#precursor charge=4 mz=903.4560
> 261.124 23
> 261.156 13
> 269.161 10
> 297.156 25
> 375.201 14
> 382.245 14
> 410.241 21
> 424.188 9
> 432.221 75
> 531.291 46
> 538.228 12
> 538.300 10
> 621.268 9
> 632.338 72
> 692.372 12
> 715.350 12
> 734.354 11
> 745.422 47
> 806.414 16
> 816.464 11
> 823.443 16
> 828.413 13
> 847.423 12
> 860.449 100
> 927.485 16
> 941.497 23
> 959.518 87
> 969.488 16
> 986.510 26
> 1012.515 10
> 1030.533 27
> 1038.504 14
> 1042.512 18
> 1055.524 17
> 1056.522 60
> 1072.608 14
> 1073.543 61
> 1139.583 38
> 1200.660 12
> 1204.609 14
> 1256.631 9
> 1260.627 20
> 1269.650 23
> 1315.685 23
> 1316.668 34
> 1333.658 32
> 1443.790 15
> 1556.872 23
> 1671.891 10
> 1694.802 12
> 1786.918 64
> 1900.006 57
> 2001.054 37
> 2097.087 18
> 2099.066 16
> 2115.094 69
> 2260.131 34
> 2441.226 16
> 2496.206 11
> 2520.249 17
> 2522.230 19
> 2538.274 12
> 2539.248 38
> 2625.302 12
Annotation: y2 +NK (261.156); y3 +N (375.201); y4 +G (432.221); y5 +V (531.291); y6 +T (632.338); y7 +L (745.422); y8 +D (860.449); y9 +V (959.518); y10 +I (1072.608); y11 +Q (1200.660); y12 +D (1315.685); y13 +K (1443.790); y14 +L (1556.872); y15 +D (1671.891); y16 +D (1786.918); y17 +I (1900.006); y18 +T (2001.054); y19 +N (2115.094); y20^2 +Y (1139.583); y21 +Y (2441.226); y22 +P (2538.274); y22^2 (1269.650); y23 +S (2625.302); b4 (297.156); b5 +I (410.241); b6 +Q (538.300); b8 +K(+43.01)N (823.443); b9 +Y (986.510); b10 +S (1073.543); b12 +PY (1333.658); b22 (2539.248); y9-H2O (941.497); y19-H2O (2097.087); y20-H2O (2260.131); y22-H2O (2520.249); y22-H2O^2 (1260.627); b7-NH3 (692.372); b8-NH3 (806.414); b9-NH3 (969.488); b10-H2O (1055.524); b10-NH3 (1056.522); b15-NH3 (1694.802); a4 (269.161); a5 (382.245); internal PY (261.124); internal PYY (424.188); internal PYYN (538.228)
Peptide candidates:
1. GPAAIQK(+43.01)NYSPYYNTIDDLKDQIVDLTVGNNK 90%
Modifications: carbamylation on K7; Elemental formula: C159H248N42O54; Calculated mass: 3609.7951 Da; Precursor mass error: -0.1 ppm; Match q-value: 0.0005; Organism: Homo sapiens; Precursor neutral mass: 3609.795 Da

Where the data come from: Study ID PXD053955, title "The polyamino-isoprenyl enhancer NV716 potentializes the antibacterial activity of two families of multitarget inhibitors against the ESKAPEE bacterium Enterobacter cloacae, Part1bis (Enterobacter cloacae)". Taxon: Enterobacter cloacae. Sample details: strain: ATCC 23355; material: cell lysate; extract: streptavidin enrichment of click-labelled proteins. The proteins were cleaved with trypsin. The instrument used was Q Exactive Plus. These are deconvoluted peaks, so an ion of higher charge, the precursor included, can appear at its 1+ m/z.